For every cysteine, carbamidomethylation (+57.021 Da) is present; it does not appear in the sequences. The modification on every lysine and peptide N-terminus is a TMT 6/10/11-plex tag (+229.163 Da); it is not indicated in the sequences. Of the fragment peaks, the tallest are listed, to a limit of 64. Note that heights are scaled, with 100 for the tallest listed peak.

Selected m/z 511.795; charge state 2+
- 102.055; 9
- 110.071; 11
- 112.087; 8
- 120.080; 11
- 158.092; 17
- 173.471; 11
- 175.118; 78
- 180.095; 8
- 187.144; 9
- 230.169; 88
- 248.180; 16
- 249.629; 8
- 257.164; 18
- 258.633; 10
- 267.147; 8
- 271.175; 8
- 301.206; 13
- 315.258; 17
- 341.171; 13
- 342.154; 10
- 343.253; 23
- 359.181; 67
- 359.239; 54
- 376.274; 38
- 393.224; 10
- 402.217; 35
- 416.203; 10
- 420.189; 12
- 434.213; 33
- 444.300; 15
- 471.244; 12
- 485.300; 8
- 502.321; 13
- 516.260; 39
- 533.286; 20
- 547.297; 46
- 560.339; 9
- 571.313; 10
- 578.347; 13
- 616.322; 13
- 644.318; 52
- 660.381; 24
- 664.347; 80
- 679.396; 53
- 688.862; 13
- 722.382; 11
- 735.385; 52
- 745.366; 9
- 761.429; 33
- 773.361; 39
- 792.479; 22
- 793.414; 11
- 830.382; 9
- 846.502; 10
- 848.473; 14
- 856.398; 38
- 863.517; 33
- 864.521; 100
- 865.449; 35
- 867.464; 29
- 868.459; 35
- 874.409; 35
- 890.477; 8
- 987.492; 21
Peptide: AFTDALR, probability 80% or none of these, probability 20%
Measured neutral mass: 1021.575 Da
Labelled peaks: 112.087 = Imm-R-NH3, 120.080 = Imm-F, 158.092 = y1-NH3, 175.118 = y1, 230.169 = cleaved tag, 271.175 = y2-NH3, 301.206 = b1, 359.239 = y3, 664.347 = b4, 722.382 = y6, 735.385 = b5, 848.473 = b6

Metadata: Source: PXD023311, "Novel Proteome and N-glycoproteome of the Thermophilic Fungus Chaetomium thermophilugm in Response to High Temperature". The sample under study is from Thermochaetoides thermophila. Experimental condition: strain: CGMCC 3.17990; material: mycelium; medium: CCM medium; time: 3 days growth; temperature: 30, 50 and 55 °C mixed in one TMT set; fraction: 11. Protease for the digest: trypsin. For these measurements the instrument was Q Exactive Plus and fragmentation was done by HCD.